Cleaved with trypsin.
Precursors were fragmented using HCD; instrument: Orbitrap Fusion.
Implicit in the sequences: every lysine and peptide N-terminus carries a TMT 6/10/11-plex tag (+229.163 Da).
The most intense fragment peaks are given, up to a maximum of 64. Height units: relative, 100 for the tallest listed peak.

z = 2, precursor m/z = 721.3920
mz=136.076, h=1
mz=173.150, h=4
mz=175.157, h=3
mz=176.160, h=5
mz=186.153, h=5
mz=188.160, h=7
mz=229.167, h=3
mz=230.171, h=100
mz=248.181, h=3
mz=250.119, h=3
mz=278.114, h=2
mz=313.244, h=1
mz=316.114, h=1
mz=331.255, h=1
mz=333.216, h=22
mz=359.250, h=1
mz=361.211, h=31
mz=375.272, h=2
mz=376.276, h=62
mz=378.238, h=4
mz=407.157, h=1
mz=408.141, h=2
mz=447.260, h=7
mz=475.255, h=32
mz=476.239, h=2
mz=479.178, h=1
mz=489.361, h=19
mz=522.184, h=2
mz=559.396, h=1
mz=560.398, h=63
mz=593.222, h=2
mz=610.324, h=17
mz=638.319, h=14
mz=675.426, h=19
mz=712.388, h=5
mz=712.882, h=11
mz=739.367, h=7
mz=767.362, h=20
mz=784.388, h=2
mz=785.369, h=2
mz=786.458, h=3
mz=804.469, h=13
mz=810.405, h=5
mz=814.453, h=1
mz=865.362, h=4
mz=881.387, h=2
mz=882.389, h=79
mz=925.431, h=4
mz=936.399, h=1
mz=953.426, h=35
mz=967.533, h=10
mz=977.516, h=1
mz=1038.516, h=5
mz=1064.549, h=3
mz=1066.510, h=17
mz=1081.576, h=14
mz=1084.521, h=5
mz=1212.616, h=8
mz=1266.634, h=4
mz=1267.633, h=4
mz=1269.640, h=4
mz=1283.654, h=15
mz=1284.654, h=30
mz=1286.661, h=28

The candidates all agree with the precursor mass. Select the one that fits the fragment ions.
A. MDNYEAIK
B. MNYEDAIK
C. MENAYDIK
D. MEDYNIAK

B, namely MNYEDAIK. Ion matches (b and y): 9 for A, 14 for B, 6 for C and 6 for D.

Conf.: 0.99
Interpreted peaks: 136.08 (Y immonium), 230.17 (intact tag), 250.12 (internal NY-CO), 278.11 (internal NY), 316.11 (internal EDA), 333.22 (a1), 359.25 (y1-NH3), 361.21 (b1), 376.28 (y1), 407.16 (internal NYE), 408.14 (internal YED), 447.26 (a2), 475.26 (b2), 479.18 (internal YEDA), 489.36 (y2), 522.18 (internal NYED), 560.40 (y3), 610.32 (a3), 638.32 (b3), 675.43 (y4), 712.39 (precursor-H2O++), 712.88 (precursor-NH3++), 739.37 (a4), 767.36 (b4), 786.46 (y5-H2O), 804.47 (y5), 865.36 (b5-NH3), 882.39 (b5), 925.43 (a6), 936.40 (b6-NH3), 953.43 (b6), 967.53 (y6), 1038.52 (a7), 1064.55 (y7-NH3), 1066.51 (b7), 1081.58 (y7)